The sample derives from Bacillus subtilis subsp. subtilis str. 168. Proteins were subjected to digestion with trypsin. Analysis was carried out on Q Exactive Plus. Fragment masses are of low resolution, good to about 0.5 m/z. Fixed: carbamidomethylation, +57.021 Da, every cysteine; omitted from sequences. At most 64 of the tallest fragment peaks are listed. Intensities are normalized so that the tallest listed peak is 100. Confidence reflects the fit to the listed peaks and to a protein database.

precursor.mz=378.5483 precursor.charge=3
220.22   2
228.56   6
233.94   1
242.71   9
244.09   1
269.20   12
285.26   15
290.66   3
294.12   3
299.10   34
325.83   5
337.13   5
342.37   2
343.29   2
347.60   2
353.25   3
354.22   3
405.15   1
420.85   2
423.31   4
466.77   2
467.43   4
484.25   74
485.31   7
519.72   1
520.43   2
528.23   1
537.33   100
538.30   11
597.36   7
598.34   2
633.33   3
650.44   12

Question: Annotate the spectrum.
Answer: 294.12 y2 +FK; 423.31 y3 +E; 537.33 y4 +N; 269.20 y4^2+; 650.44 y5 +I; 325.83 y5^2+; 484.25 b4; 242.71 b4^2+; 597.36 b5 +I; 299.10 b5^2+; 633.33 y5-17; 353.25 b3-18; 485.31 b4 M+1; 538.30 y4 M+1; 598.34 b5 M+1

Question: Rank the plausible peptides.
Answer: KNQLINEFK
Chance of being right: 99%

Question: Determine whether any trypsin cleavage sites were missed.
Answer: 1 skipped, after K1.